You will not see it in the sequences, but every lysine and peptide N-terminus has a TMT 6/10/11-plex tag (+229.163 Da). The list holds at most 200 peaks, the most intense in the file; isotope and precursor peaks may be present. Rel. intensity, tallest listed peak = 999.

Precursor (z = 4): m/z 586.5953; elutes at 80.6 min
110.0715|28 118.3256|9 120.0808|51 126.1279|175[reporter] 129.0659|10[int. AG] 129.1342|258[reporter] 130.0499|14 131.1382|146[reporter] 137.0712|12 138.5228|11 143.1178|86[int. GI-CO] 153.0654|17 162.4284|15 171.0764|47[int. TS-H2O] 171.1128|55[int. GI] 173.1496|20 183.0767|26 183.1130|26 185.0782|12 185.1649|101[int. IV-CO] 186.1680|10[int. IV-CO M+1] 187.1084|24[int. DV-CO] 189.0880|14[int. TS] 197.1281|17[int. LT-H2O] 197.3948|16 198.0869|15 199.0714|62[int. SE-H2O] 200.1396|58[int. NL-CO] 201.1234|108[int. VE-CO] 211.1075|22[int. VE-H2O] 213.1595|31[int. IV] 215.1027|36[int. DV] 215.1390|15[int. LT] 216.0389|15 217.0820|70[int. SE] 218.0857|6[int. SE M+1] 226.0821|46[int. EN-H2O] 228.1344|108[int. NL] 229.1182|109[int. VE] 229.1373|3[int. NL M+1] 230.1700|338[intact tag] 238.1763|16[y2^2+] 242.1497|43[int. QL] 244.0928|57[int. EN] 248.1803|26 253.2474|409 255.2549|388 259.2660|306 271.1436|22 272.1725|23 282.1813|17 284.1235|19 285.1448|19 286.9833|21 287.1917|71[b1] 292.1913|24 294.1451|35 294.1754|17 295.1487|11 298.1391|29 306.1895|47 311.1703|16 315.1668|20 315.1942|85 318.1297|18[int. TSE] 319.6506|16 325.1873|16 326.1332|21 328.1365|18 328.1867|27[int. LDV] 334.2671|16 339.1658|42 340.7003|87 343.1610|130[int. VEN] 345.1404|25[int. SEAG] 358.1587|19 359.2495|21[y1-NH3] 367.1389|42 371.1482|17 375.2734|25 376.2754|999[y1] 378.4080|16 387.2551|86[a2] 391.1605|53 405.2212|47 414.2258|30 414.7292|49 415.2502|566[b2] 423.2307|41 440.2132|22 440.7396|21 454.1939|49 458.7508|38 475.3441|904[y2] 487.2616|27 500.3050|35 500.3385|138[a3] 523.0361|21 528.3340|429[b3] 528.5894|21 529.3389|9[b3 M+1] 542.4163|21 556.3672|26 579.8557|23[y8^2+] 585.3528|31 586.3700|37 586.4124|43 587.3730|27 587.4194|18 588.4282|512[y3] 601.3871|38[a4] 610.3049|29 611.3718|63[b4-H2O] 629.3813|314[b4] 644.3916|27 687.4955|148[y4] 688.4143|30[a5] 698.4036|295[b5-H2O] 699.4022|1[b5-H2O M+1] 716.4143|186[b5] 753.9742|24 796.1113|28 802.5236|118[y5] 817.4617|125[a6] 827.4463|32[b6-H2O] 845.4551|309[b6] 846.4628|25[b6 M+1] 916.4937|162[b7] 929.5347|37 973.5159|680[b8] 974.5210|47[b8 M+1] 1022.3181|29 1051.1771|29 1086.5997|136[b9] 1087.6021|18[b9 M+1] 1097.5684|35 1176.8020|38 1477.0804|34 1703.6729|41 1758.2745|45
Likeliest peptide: GQLTSEAGIVENLDVLVK
Match confidence: confident, 99%
Modified residues: only the fixed ones
Calculated mass: 2342.3463 Da
Precursor error: +2.5 ppm
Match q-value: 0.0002
Protein match: protein disulfide-isomerase (KIW84_064444, A0A9D4WBQ9)
Species: Pisum sativum
Stretches of unproven order: E11-L13

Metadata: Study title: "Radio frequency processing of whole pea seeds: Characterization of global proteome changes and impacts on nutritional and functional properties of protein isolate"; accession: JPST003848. The sample comes from Lathyrus oleraceus subsp. oleraceus. Experimental condition: material: seed protein isolate. The peptides result from digestion with trypsin. Data acquired on Q Exactive.